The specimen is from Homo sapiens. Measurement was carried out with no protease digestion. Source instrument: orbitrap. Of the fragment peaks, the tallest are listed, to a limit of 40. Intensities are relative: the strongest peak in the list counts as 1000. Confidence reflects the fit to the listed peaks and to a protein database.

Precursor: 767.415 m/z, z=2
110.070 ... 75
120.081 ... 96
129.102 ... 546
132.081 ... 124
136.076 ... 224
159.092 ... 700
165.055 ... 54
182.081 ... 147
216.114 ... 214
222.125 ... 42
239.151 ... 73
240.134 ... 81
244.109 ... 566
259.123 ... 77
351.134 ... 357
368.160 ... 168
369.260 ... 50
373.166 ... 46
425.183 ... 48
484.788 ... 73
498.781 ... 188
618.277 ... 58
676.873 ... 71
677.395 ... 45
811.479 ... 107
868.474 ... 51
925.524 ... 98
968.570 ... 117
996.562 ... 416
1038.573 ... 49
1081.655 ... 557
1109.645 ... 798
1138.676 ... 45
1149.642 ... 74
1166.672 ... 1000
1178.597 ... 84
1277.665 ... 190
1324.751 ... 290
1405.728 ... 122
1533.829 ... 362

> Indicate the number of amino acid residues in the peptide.
The peptide is 13 residues long.

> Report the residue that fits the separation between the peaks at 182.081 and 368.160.
The spacing of 186.079 matches tryptophan (W), whose residue mass is 186.079.

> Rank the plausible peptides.
KQVGRLENAIGWY, firm, 99%

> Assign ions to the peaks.
182.081 y1; 368.160 y2; 425.183 y3; 1178.597 y10; 1277.665 y11; 1405.728 y12; 811.479 b7; 925.524 b8; 996.562 b9; 498.781 b9++; 1109.645 b10; 1166.672 b11; 676.873 b12++; 239.151 b2-H2O; 240.134 b2-NH3; 1149.642 b11-NH3; 968.570 a9; 1081.655 a10; 1138.676 a11; 1533.829 parent; 216.114 internal GW-CO; 244.109 internal GW; 136.076 immonium Y; 159.092 immonium W